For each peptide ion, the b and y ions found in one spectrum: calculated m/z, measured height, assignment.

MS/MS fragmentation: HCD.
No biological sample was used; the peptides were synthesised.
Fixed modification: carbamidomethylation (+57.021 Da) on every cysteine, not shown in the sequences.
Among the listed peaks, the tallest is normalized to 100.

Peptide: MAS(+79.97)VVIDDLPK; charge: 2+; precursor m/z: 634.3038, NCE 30
* 147.11 / 30 "y1"
* 203.08 / 33 "b2"
* 244.17 / 54 "y2"
* 357.25 / 16 "y3"
* 370.08 / 17 "b3"
* 400.23 / 15 "y7(2+)"
* 472.28 / 18 "y4"
* 587.30 / 51 "y5"
* 700.39 / 82 "y6"
* 799.46 / 100 "y7"
* 898.52 / 20 "y8"
* 1065.52 / 22 "y9"

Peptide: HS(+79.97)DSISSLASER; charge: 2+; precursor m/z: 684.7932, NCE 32
* 175.12 / 52 "y1"
* 304.16 / 5 "y2"
* 305.06 / 32 "b2"
* 391.19 / 19 "y3"
* 420.09 / 22 "b3"
* 462.23 / 24 "y4"
* 507.12 / 6 "b4"
* 575.31 / 11 "y5"
* 620.21 / 5 "b5"
* 662.35 / 27 "y6"
* 749.38 / 100 "y7"
* 862.46 / 38 "y8"
* 907.36 / 3 "b8"
* 949.49 / 78 "y9"
* 978.39 / 6 "b9"
* 1064.52 / 77 "y10"
* 1231.52 / 43 "y11"

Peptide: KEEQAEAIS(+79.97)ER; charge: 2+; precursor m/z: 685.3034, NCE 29
* 175.12 / 82 "y1"
* 258.14 / 63 "b2"
* 304.16 / 100 "y2"
* 387.19 / 61 "b3"
* 471.16 / 39 "y3"
* 515.25 / 26 "b4"
* 586.28 / 53 "b5"
* 655.28 / 37 "y5"
* 715.33 / 69 "b6"
* 784.32 / 14 "y6"
* 786.36 / 39 "b7"
* 855.36 / 41 "y7"
* 899.45 / 39 "b8"
* 983.42 / 16 "y8"
* 1112.46 / 18 "y9"
* 1241.50 / 18 "y10"

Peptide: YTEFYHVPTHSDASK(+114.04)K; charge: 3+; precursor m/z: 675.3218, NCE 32
* 147.11 / 13 "y1"
* 265.12 / 20 "b2"
* 389.25 / 8 "y2"
* 394.16 / 8 "b3"
* 443.72 / 10 "y7(2+)"
* 476.28 / 9 "y3"
* 541.23 / 6 "b4"
* 542.77 / 24 "y9(2+)"
* 592.31 / 11 "y10(2+)"
* 660.84 / 11 "y11(2+)"
* 662.35 / 18 "y5"
* 742.37 / 13 "y12(2+)"
* 749.38 / 40 "y6"
* 815.90 / 8 "y13(2+)"
* 841.35 / 10 "b6"
* 880.42 / 13 "y14(2+)"
* 886.44 / 13 "y7"
* 930.95 / 14 "y15(2+)"
* 939.43 / 4 "b15(2+)"
* 940.42 / 13 "b7"
* 987.49 / 6 "y8"
* 1037.47 / 4 "b8"
* 1084.54 / 100 "y9"
* 1138.52 / 5 "b9"
* 1183.61 / 12 "y10"

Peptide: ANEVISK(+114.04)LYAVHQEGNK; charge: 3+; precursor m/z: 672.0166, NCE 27
* 147.11 / 13 "y1"
* 186.09 / 42 "b2"
* 261.16 / 11 "y2"
* 315.13 / 52 "b3"
* 318.18 / 8 "y3"
* 356.67 / 5 "y6(2+)"
* 406.21 / 5 "y7(2+)"
* 414.20 / 18 "b4"
* 441.73 / 8 "y8(2+)"
* 447.22 / 7 "y4"
* 523.26 / 4 "y9(2+)"
* 527.28 / 6 "b5"
* 575.28 / 6 "y5"
* 579.80 / 9 "y10(2+)"
* 614.31 / 6 "b6"
* 700.87 / 20 "y11(2+)"
* 712.34 / 28 "y6"
* 720.39 / 5 "b12(2+)"
* 744.38 / 87 "y12(2+)"
* 800.93 / 100 "y13(2+)"
* 811.41 / 16 "y7"
* 850.46 / 46 "y14(2+)"
* 882.44 / 20 "y8"
* 914.98 / 29 "y15(2+)"
* 1045.51 / 22 "y9"
* 1158.59 / 12 "y10"